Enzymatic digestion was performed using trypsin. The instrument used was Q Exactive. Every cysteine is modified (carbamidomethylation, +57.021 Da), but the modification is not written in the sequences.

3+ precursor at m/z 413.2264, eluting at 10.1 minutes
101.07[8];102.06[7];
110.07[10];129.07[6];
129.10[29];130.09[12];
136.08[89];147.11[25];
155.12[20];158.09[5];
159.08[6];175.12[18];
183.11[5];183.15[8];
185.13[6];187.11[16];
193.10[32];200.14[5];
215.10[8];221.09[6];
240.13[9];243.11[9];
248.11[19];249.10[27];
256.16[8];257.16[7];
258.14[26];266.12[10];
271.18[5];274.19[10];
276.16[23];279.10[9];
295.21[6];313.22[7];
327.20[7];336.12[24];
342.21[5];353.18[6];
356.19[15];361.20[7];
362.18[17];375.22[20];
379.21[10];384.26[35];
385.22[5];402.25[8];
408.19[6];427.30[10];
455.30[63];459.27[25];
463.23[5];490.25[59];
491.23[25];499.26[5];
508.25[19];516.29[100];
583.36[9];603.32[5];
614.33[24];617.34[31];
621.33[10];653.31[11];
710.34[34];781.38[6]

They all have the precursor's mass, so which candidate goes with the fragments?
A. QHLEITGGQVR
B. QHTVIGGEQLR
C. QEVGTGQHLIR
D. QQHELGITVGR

The answer is A. Looking at matched b and y ions, we get 10 for A, 2 for B, 1 for C and 1 for D.

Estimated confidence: 99%
Annotation: 101.07 [a1] | 102.06 [immonium E] | 110.07 [immonium H] | 158.09 [y1-NH3] | 159.08 [internal TG] | 175.12 [y1] | 243.11 [internal GGQ] | 248.11 [b2-H2O] | 249.10 [b2-NH3] | 257.16 [y2-NH3] | 266.12 [b2] | 274.19 [y2] | 353.18 [b6-NH3++] | 361.20 [b3-H2O] | 362.18 [b3-NH3] | 379.21 [b3] | 385.22 [y3-NH3] | 402.25 [y3] | 459.27 [y4] | 491.23 [b4-NH3] | 499.26 [y5-NH3] | 508.25 [b4] | 516.29 [y5] | 603.32 [b5-H2O] | 617.34 [y6] | 621.33 [b5]